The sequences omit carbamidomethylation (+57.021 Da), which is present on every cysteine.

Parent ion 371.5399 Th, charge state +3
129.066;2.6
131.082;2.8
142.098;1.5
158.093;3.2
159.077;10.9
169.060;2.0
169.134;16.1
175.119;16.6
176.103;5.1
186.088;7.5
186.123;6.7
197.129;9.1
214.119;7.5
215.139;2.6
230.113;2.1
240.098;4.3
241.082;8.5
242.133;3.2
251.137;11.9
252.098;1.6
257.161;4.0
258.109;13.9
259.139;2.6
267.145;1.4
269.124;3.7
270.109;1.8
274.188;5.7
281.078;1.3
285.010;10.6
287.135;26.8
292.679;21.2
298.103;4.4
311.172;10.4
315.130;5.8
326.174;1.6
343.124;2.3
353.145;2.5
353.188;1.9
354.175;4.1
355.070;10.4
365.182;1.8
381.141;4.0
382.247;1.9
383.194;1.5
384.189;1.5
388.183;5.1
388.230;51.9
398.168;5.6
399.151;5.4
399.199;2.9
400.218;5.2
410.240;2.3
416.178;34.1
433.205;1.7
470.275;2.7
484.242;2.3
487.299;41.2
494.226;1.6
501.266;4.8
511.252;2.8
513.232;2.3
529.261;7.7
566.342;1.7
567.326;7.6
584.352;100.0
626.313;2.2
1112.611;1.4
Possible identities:
#1 TGQEIPVNVR (confidence 99%)
Modified residues: none | Chemical formula: C47H81N15O16 | Calculated mass: 1111.5986 Da | Mass error: -0.6 ppm | Matched intensity: 81% | Order taken from the database: T1-G2
Annotation:
m/z 131.082: a2
m/z 158.093: y1-17
m/z 159.077: b2
m/z 169.134: internal PV-28
m/z 175.119: y1
m/z 186.088: internal GQ
m/z 186.123: internal VN-28
m/z 197.129: internal PV
m/z 214.119: internal VN
m/z 230.113: internal QE-28
m/z 240.098: internal QE-18
m/z 257.161: y2-17
m/z 258.109: internal QE
m/z 259.139: a3
m/z 269.124: b3-18
m/z 270.109: b3-17
m/z 274.188: y2
m/z 287.135: b3
m/z 292.679: y5^2
m/z 311.172: internal PVN
m/z 315.130: internal GQE
m/z 388.183: a4
m/z 388.230: y3
m/z 398.168: b4-18
m/z 399.151: b4-17
m/z 410.240: internal PVNV
m/z 416.178: b4
m/z 470.275: y4-17
m/z 487.299: y4
m/z 501.266: a5
m/z 511.252: b5-18
m/z 529.261: b5
m/z 567.326: y5-17
m/z 584.352: y5
m/z 626.313: b6
m/z 1112.611: precursor

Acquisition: The sample was sourced from Homo sapiens. Enzyme used for proteolysis: trypsin. Ion dissociation was performed by HCD.